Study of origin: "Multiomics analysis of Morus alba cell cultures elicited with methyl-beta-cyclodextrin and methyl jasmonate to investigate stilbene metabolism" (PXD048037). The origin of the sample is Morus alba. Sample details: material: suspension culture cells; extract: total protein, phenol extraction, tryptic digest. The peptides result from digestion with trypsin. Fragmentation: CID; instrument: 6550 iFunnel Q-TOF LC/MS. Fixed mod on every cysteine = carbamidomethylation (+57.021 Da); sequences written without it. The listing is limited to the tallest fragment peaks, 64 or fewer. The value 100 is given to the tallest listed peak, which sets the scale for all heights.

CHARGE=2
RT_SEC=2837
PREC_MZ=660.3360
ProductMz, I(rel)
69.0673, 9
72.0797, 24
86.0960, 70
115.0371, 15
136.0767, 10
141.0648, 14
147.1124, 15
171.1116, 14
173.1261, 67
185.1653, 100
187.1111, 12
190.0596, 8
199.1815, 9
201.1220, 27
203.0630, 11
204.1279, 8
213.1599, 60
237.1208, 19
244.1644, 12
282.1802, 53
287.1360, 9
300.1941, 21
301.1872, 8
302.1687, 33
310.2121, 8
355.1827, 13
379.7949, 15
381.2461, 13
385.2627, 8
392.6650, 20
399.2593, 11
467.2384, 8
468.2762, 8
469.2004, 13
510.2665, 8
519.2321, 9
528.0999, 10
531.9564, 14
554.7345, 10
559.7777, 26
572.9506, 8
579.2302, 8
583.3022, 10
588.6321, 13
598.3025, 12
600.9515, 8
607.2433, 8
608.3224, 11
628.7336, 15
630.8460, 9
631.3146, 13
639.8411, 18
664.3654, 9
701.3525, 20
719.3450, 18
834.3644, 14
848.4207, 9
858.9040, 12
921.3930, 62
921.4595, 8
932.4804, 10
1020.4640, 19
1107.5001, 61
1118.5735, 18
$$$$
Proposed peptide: VISVSDISDCPK
Estimated probability: 0.90
Modifications: only the fixed ones | Elemental formula: C55H94N14O21S | Bond coverage: 8 of 11 | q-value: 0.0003 | Protein match: Probable 6-phosphogluconolactonase (L484_026445, W9QW99) | Measured neutral mass: 1318.657 Da | Residues the ladder does not order: V1-I2, I7-S8, D9-C10
Peak assignments: 147.1124 y1, 244.1644 y2, 519.2321 y4, 719.3450 y6, 834.3644 y7, 921.3930 y8, 1020.4640 y9, 1107.5001 y10, 213.1599 b2, 300.1941 b3, 399.2593 b4, 282.1802 b3-H2O, 381.2461 b4-H2O, 468.2762 b5-H2O, 583.3022 b6-H2O, 185.1653 a2, 173.1261 IS-CO internal, 201.1220 IS internal, 72.0797 imm(V), 86.0960 imm(L/I)